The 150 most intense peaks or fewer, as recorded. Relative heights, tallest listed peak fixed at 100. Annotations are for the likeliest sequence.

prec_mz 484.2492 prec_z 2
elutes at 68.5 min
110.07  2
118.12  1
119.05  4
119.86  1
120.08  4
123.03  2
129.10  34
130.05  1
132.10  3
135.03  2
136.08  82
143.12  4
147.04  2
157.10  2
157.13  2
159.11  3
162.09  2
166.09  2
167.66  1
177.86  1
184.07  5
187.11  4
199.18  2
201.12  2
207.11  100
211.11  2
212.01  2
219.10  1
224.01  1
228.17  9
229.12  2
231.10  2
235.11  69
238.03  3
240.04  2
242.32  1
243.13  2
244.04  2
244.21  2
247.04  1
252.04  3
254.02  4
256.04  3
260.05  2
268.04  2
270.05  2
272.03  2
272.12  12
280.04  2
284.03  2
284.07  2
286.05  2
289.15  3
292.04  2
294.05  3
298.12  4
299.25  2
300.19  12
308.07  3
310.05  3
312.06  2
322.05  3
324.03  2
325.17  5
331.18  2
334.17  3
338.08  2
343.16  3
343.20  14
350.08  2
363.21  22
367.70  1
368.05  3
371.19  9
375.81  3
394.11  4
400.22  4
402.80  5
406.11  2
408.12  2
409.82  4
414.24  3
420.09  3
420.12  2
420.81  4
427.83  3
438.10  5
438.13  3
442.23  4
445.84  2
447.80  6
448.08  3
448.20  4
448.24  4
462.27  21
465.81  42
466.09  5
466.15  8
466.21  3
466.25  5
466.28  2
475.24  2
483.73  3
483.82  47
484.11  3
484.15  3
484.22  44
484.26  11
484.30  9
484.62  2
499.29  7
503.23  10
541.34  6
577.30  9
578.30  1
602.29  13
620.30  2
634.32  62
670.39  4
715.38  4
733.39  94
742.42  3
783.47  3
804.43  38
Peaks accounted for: VG-CO internal (129.10); y1 (132.10); Y immonium (136.08); VG internal (157.10); a2 (207.11); VK internal (228.17); b2 (235.11); VGD internal (272.12); y5^2 (289.15); VKC internal (331.18); b3 (334.17); AVGD internal (343.16); DVK internal (343.20); y3 (363.21); VGDV internal (371.19); GDVK internal (400.22); y4 (462.27); prec-H2O^2 (475.24); y5 (577.30); y5 iso1 (578.30); y6 (634.32); b7-H2O (715.38); b7 (733.39); y8 (804.43)
Peptide matches:
  YAVGDVKCL (99%)
PTMs: none; Molecular formula: C43H70N10O13S; Calculated mass: 966.4845 Da; Precursor error: -0.6 ppm; Explained intensity: 57%; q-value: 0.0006; Taxon: Homo sapiens; Observed mass: 966.484 Da

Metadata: Taxon: Homo sapiens. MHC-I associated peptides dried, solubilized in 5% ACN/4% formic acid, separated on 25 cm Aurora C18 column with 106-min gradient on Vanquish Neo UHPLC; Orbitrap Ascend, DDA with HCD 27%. The sample: strain: CAMA-1; material: cell line; health: breast adenocarcinoma (HR+); treatment: abemaciclib. Digestion protocol: none (no protease). Data were collected on LTQ FT.